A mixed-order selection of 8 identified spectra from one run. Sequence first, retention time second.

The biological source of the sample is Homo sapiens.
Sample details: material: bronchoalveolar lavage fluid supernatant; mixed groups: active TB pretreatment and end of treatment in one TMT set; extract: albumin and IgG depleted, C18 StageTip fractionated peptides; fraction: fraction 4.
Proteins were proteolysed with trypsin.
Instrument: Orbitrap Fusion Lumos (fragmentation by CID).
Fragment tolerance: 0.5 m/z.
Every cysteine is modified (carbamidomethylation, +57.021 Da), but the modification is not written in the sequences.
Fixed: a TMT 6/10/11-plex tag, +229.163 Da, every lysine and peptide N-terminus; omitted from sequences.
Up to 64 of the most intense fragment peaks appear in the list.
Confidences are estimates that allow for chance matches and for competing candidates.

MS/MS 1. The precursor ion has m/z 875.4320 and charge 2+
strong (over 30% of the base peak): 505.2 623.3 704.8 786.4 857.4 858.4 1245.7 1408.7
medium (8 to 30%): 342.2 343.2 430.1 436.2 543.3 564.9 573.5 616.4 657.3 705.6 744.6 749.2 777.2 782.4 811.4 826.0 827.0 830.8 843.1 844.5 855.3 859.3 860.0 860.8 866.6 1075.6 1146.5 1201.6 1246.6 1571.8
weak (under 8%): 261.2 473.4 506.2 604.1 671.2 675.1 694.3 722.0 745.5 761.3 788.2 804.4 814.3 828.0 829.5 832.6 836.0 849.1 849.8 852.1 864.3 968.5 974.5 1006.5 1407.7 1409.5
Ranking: {"LSSVTAADTAVYYC": 0.99}
Peaks accounted for: {"342.2": "y2", "430.1": "b2", "505.2": "y3", "506.2": "y3 iso1", "604.1": "y4", "616.4": "b4", "657.3": "y5-H2O", "675.1": "y5", "788.2": "b6", "866.6": "prec-H2O 2+", "974.5": "b8", "1075.6": "b9", "1146.5": "b10", "1245.7": "b11", "1246.6": "b11 iso1", "1407.7": "y13", "1408.7": "b12", "1409.5": "b12 iso1", "1571.8": "b13"}
Retention time: 87.0 min

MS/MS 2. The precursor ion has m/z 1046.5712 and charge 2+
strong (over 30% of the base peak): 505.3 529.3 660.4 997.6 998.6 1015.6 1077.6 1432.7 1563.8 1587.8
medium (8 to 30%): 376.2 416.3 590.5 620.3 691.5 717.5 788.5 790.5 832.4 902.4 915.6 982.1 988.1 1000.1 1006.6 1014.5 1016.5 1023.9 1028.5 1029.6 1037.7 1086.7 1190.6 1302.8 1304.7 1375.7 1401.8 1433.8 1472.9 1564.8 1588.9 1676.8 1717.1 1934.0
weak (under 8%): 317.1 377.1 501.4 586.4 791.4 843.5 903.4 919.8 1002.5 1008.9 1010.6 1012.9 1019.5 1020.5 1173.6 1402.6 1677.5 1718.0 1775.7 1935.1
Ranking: {"SVLMGANIASEVADEK": 0.99}
Peaks accounted for: {"317.1": "b1", "376.2": "y1", "377.1": "y1 iso1", "416.3": "b2", "501.4": "a3", "505.3": "y2", "529.3": "b3", "620.3": "y3", "660.4": "b4", "691.5": "y4", "717.5": "b5", "788.5": "b6", "790.5": "y5", "791.4": "y5 iso1", "902.4": "b7", "903.4": "b7 iso1", "997.6": "b8-H2O", "998.6": "b8-NH3", "1006.6": "y7", "1015.6": "b8", "1016.5": "b8 iso1", "1037.7": "prec-H2O 2+", "1077.6": "y8", "1086.7": "b9", "1190.6": "y9", "1302.8": "b11", "1304.7": "y10", "1375.7": "y11", "1401.8": "b12", "1402.6": "b12 iso1", "1432.7": "y12", "1433.8": "y12 iso1", "1472.9": "b13", "1563.8": "y13", "1564.8": "y13 iso1", "1587.8": "b14", "1588.9": "b14 iso1", "1676.8": "y14"}
Retention time: 86.4 min

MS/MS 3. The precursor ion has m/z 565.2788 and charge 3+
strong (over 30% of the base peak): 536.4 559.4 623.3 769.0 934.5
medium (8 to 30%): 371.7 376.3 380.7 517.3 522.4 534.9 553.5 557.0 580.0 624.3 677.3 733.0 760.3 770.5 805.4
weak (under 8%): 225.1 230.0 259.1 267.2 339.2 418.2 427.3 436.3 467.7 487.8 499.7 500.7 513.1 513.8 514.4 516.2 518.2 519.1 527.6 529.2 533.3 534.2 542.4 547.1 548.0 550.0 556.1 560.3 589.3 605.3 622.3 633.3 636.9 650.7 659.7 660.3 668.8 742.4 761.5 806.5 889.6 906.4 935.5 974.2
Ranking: {"GMVCQEHSCK": 0.99}
Peaks accounted for: {"376.3": "y1", "380.7": "y4 2+", "418.2": "b2", "467.7": "b6 2+", "517.3": "b3", "518.2": "b3 iso1", "536.4": "b7 2+ or y2", "559.4": "prec-H2O 3+", "580.0": "b8 2+", "589.3": "y7 2+", "605.3": "y3-H2O", "623.3": "y3", "624.3": "y3 iso1", "677.3": "b4", "742.4": "y4-H2O", "760.3": "y4", "761.5": "y4 iso1", "805.4": "b5", "806.5": "b5 iso1", "934.5": "b6", "935.5": "b6 iso1"}
Retention time: 32.6 min

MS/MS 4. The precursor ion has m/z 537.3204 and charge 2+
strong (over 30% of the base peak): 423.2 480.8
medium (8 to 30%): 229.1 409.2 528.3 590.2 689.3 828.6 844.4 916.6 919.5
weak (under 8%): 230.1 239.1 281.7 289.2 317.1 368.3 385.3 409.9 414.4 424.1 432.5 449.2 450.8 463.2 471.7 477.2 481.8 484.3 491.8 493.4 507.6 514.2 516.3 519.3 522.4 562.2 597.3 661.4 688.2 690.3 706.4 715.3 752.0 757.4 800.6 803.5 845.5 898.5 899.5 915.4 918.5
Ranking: {"SCLVRPL": 0.99}
Peaks accounted for: {"229.1": "y2", "317.1": "b1", "385.3": "y3", "423.2": "b5 2+", "449.2": "a2", "477.2": "b2", "484.3": "y4", "528.3": "prec-H2O 2+", "562.2": "a3", "590.2": "b3", "597.3": "y5", "689.3": "b4", "690.3": "b4 iso1", "757.4": "y6"}
Retention time: 57.5 min

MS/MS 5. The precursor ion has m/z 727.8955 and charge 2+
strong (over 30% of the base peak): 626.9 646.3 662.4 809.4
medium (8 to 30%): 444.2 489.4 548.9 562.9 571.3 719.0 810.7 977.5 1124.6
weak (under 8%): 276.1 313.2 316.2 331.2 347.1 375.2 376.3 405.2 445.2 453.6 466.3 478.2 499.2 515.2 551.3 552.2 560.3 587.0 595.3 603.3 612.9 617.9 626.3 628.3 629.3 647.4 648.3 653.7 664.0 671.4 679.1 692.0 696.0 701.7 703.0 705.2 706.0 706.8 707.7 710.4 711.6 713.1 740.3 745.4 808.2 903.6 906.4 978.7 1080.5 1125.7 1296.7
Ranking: {"HVEDVPAFQAL": 0.99}
Peaks accounted for: {"331.2": "y3", "478.2": "y4", "489.4": "b7 2+", "562.9": "b8 2+", "626.9": "b9 2+", "629.3": "y6-NH3", "646.3": "y6", "647.4": "y6 iso1", "662.4": "b10 2+", "710.4": "b4", "719.0": "prec-H2O 2+", "809.4": "b5", "977.5": "b7", "978.7": "b7 iso1", "1124.6": "b8", "1125.7": "b8 iso1"}
Retention time: 77.3 min

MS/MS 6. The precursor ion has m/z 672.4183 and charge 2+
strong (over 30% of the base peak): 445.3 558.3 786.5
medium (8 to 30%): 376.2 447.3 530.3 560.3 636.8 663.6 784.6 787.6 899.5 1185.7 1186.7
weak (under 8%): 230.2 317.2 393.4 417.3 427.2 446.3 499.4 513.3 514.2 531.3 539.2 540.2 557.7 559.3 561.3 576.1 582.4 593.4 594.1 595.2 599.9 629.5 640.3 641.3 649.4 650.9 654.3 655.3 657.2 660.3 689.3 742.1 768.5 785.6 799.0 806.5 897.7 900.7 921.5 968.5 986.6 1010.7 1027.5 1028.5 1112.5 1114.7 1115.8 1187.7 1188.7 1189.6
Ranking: {"SQIPELAK": 0.99}
Peaks accounted for: {"317.2": "b1", "376.2": "y1", "417.3": "a2", "427.2": "b2-H2O", "445.3": "b2", "446.3": "b2 iso1", "447.3": "y2", "530.3": "a3", "558.3": "b3", "559.3": "b3 iso1", "560.3": "y3", "561.3": "y3 iso1", "663.6": "prec-H2O 2+", "689.3": "y4", "768.5": "y5-H2O", "784.6": "b5", "785.6": "b5 iso1", "786.5": "y5", "787.6": "y5 iso1", "897.7": "b6", "899.5": "y6", "900.7": "y6 iso1", "968.5": "b7", "1010.7": "y7-NH3", "1027.5": "y7", "1028.5": "y7 iso1"}
Retention time: 62.8 min

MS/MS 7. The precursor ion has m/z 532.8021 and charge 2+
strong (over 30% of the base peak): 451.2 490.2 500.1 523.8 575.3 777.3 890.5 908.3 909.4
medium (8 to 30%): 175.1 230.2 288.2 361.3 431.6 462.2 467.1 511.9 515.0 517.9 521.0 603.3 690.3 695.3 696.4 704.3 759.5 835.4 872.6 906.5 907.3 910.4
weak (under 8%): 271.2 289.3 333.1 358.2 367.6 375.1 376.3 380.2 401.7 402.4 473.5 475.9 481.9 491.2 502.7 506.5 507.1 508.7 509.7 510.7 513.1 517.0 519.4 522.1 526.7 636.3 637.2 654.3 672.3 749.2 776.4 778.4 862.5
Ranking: {"MELSSLR": 0.99}
Peaks accounted for: {"175.1": "y1", "271.2": "y2-NH3", "288.2": "y2", "333.1": "a1", "358.2": "y3-NH3", "361.3": "b1", "375.1": "y3", "462.2": "y4 or a2", "490.2": "b2", "491.2": "b2 iso1", "523.8": "prec-H2O 2+", "575.3": "y5", "603.3": "b3", "672.3": "b4-H2O", "690.3": "b4", "704.3": "y6", "777.3": "b5", "778.4": "b5 iso1", "862.5": "a6", "890.5": "b6"}
Retention time: 60.2 min

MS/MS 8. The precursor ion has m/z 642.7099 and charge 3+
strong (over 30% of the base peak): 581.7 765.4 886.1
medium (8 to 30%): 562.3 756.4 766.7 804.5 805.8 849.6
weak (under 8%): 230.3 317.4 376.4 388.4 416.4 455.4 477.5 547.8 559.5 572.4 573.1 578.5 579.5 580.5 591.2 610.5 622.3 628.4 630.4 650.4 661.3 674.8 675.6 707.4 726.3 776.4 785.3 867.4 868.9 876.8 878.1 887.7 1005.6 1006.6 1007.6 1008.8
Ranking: {"SVYADKPETTK": 0.99}
Peaks accounted for: {"317.4": "b1", "376.4": "y1", "416.4": "b2", "562.3": "b6 2+", "578.5": "y3", "581.7": "y6 2+", "756.4": "y9 2+", "765.4": "b5", "804.5": "y5", "805.8": "y10 2+"}
Retention time: 47.5 min